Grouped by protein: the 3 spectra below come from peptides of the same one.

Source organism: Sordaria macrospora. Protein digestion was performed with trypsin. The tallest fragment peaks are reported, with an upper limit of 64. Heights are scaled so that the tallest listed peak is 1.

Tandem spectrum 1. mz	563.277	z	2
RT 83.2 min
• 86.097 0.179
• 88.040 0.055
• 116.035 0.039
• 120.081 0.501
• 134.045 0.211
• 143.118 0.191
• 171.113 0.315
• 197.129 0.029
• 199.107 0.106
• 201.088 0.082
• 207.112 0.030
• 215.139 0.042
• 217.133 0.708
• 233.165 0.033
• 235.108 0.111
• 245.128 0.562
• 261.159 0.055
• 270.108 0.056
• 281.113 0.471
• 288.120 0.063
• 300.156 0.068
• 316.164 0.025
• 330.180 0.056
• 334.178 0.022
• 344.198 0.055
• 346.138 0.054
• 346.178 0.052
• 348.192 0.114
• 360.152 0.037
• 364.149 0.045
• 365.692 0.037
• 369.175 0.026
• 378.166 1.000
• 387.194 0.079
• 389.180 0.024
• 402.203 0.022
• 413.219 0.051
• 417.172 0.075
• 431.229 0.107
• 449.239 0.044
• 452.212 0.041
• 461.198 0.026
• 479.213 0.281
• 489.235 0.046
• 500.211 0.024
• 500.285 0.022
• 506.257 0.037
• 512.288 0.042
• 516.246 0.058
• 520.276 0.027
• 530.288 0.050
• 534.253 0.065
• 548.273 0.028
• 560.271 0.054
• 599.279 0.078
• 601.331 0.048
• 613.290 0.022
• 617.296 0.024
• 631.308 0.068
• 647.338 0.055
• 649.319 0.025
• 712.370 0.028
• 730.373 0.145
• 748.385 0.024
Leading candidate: VAESFLTPFD
Match probability: 99%
Alternatives: none
Matched peaks:
86.097  imm. L/I
88.040  imm. D
116.035  y1-H2O
120.081  imm. F
134.045  y1
143.118  a2
171.113  b2
197.129  internal LT-H2O
199.107  internal TP
201.088  internal AE
207.112  internal SF-CO
215.139  internal LT
217.133  internal PF-CO
233.165  internal FL-CO
235.108  internal SF
245.128  internal PF
261.159  internal FL
270.108  internal AES-H2O
281.113  y2
288.120  internal AES
300.156  b3
330.180  internal SFL-H2O
346.138  internal ESF-H2O
346.178  internal TPF
348.192  internal SFL
360.152  y3-H2O
364.149  internal ESF
369.175  b4-H2O
378.166  y3
449.239  internal SFLT
461.198  y4-H2O
479.213  y4
506.257  a5
516.246  b5-H2O
534.253  b5
647.338  b6
730.373  b7-H2O
748.385  b7

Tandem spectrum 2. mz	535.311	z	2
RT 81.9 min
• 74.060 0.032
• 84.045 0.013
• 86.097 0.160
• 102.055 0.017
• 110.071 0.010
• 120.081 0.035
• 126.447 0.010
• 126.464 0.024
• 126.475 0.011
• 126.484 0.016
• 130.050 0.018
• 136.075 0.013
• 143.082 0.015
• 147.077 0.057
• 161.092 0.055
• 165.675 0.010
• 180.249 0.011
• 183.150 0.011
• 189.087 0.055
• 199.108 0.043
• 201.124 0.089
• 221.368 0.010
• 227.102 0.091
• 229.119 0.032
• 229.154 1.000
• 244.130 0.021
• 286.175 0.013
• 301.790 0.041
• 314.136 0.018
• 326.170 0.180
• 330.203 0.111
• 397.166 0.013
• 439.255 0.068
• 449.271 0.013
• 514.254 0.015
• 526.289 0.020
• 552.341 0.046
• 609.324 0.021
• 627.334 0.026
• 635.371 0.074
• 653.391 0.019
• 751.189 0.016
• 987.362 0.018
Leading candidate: TSPEVLLTPL
Match probability: 99%
Alternatives: none
Matched peaks:
74.060  a1
84.045  imm. E-H2O
86.097  imm. L/I
102.055  imm. E
161.092  a2
189.087  b2
199.108  internal TP
201.124  internal EV-CO
227.102  internal PE
229.119  internal EV
229.154  y2
314.136  internal SPE
326.170  internal PEV
330.203  y3
439.255  internal PEVL
514.254  b5
552.341  internal PEVLL
609.324  b6-H2O
627.334  b6
653.391  internal PEVLLT

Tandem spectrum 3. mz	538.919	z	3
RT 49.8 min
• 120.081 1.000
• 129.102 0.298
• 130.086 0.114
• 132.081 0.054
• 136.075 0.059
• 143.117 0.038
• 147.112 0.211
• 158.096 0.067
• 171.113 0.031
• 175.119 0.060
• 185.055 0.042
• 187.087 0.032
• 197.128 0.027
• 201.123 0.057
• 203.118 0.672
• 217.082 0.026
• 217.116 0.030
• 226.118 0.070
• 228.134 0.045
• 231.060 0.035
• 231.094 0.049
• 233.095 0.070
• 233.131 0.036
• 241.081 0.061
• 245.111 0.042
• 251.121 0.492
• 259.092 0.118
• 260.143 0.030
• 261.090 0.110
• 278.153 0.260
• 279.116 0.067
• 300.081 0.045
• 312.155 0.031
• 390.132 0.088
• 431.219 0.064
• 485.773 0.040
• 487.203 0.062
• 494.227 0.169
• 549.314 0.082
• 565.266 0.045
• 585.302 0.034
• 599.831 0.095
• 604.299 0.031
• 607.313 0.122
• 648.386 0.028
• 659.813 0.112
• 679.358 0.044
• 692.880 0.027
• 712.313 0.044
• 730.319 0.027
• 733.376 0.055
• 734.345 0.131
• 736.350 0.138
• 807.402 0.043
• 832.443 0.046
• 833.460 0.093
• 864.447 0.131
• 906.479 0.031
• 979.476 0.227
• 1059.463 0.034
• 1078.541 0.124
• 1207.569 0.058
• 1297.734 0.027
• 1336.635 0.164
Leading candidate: FMEEVDKEISEMK
Match probability: 99%
Alternatives: none
Matched peaks:
120.081  imm. F
129.102  y1-H2O
130.086  y1-NH3
147.112  y1
201.123  internal IS
217.082  internal SE
233.095  internal ME-CO
241.081  internal EE-H2O
251.121  a2
259.092  internal EE
260.143  y2-H2O
261.090  internal ME
278.153  y2
279.116  b2
390.132  internal MEE
494.227  y4
604.299  y10^2
607.313  y5
659.813  y11-H2O^2
734.345  y12^2
736.350  y6
864.447  y7
979.476  y8
1078.541  y9
1336.635  y11

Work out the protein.
Actin-related protein 2/3 complex subunit 4 (SMACR_06801, A0A8S8ZJX5).

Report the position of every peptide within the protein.
TSPEVLLTPL (42-51), FMEEVDKEISEMK (138-150), VAESFLTPFD (160-169).

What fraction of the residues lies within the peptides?
covered=33; length=169 residues; coverage=20%